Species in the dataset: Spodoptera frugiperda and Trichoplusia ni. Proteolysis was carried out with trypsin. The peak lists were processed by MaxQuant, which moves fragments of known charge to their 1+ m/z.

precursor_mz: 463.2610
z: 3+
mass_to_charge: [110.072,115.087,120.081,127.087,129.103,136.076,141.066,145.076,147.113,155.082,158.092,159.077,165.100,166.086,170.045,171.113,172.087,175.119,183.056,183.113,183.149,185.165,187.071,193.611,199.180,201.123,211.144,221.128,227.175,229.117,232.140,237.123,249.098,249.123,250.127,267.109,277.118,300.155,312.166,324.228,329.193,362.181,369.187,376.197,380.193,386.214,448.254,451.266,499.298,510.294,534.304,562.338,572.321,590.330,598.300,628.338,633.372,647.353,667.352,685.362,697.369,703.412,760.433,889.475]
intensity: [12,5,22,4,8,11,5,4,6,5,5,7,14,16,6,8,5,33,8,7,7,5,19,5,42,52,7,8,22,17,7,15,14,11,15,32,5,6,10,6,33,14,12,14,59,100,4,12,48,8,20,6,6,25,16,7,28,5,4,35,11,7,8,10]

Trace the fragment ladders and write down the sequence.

Precursor m/z 463.2610 at 3+ works out to 1386.761 Da neutral mass.

Start at 19.018 (water plus a proton) and follow the y series from the C-terminus:
y1 175.119: +156.101 = R
y2 232.140: +57.021 = G
y3 329.193: +97.053 = P
y4 386.214: +57.021 = G
y5 499.298: +113.084 = L/I
y6 628.338: +129.040 = E
y7 685.362: +57.024 = G
MH+ exceeds the last y ion by 702.41, corresponding to residues left unassigned

b ions, from the N-terminus, starting at a proton (1.007):
b2 267.109: +266.102 = a gap that may be E + H (this step gives no order)
b3 380.193: +113.084 = L/I
b5 590.330: +210.137 = a gap that may be L/I + P (this step gives no order)
b6 703.412: +113.082 = L/I
b7 760.433: +57.021 = G
b8 889.475: +129.042 = E

That gives [266.102]L[210.137]LGELGPGR; these steps do not settle the rest. L is written for L/I.

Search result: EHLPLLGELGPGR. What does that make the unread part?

Gap 266.102 -> EH (266.102)
Gap 210.137 -> PL (210.137)
Its calculated mass is 1386.762 Da, and the precursor gives 1386.761.

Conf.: almost certain
Peak identities:
immonium H 110.072
GP-CO internal 127.087
GP internal 155.082
y1-NH3 158.092
GE-CO internal 159.077
y3^2 165.100
LG internal 171.113
y1 175.119
LP-CO internal 183.149
GE internal 187.071
y4^2 193.611
LL-CO internal 199.180
LP internal 211.144
LL internal 227.175
y2 232.140
b2-H2O 249.098
b2 267.109
LGE internal 300.155
y3-NH3 312.166
LPL internal 324.228
y3 329.193
b3-H2O 362.181
y4-NH3 369.187
b3 380.193
y4 386.214
y5 499.298
PLLGE internal 510.294
a5 562.338
b5-H2O 572.321
b5 590.330
y6 628.338
y7-H2O 667.352
y7 685.362
b6 703.412
b7 760.433
b8 889.475